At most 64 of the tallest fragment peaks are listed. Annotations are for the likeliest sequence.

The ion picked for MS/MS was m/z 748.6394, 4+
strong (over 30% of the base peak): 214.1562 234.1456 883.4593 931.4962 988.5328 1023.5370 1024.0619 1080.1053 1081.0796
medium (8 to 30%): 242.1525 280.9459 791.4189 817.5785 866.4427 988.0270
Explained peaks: 234.1456 y_2 | 791.4189 y_7 | 931.4962 y_16 2+ | 988.0270 y_17 2+ | 1023.5370 y_18 2+ | 1080.1053 y_19 2+ | 242.1525 b_2 | 866.4427 y_15-NH3 2+ | 214.1562 a_2 | 988.5328 y_17 2+ iso1
Proposed peptide: QLDSSNSTIAILQTEKDKLDLEVTDSK - 90%
PTMs: none
Molecular formula: C126H215N33O50
Calculated mass: 2990.5296 Da
Precursor error: -0.4 ppm
Explained intensity: 71%
Bonds covered: 7 of 26
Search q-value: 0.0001
Protein match: General vesicular transport factor p115 (Uso1, Q9Z1Z0)
Protein positions: 877-903
Organism: Mus musculus
Residues the ladder does not order: Q1-L2, D3-T8, L12-D20, L21-D25, S26-K27

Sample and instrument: The sample was taken from Mus musculus. Peptides were generated by digestion with trypsin. Recorded with HCD fragmentation (instrument: Orbitrap Exploris 480).